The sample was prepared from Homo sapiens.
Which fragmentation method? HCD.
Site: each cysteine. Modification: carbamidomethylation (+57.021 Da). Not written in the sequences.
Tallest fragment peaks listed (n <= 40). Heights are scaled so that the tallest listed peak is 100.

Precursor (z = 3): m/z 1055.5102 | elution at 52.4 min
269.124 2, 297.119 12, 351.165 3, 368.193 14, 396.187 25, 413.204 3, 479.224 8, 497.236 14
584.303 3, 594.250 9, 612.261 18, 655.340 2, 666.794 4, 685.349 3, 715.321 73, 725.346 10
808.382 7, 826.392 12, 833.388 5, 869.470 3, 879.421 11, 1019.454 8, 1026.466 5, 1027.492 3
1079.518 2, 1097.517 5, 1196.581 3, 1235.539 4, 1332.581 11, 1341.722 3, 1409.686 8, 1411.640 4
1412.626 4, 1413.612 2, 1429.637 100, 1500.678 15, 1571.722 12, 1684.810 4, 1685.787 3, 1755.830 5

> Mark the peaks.
m/z 833.388: y(7)
m/z 1019.454: y(9) +GE
m/z 1235.539: y(11) +SE
m/z 1332.581: y(12) +P
m/z 666.794: y(12)^2
m/z 1429.637: y(13) +P
m/z 715.321: y(13)^2
m/z 1500.678: y(14) +A
m/z 1571.722: y(15) +A
m/z 1684.810: y(16) +I
m/z 1755.830: y(17) +A
m/z 297.119: b(3) +[Gln->pyro-Glu]-QNA
m/z 396.187: b(4) +V
m/z 497.236: b(5) +T
m/z 612.261: b(6) +D
m/z 725.346: b(7) +L
m/z 826.392: b(8) +T
m/z 1026.466: b(10) +AE
m/z 1097.517: b(11) +A
m/z 1196.581: b(12) +V
m/z 1409.686: b(14) +NV
m/z 1411.640: y(13)-H2O
m/z 479.224: b(5)-H2O
m/z 594.250: b(6)-H2O
m/z 808.382: b(8)-H2O
m/z 879.421: b(9)-H2O
m/z 269.124: a(3)
m/z 368.193: a(4)

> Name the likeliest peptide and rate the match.
[Gln->pyro-Glu]-QNAVTDLTAEAVNVAIAAPPSEGEANAELCR (confident)

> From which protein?
UPF0235 protein C15orf40 (C15orf40, Q8WUR7), residues 75 to 105.

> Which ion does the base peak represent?
Identity of m/z 1429.637: y(13) - the last 13 residues (PPSEGEANAELCR), charge 1+.

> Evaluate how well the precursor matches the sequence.
The error is -0.1 ppm, given a calculated m/z of 1055.5103.

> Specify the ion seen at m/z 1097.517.
That's b(11) at m/z 1097.517, in other words the first 11 residues (QNAVTDLTAEA), charge 1+.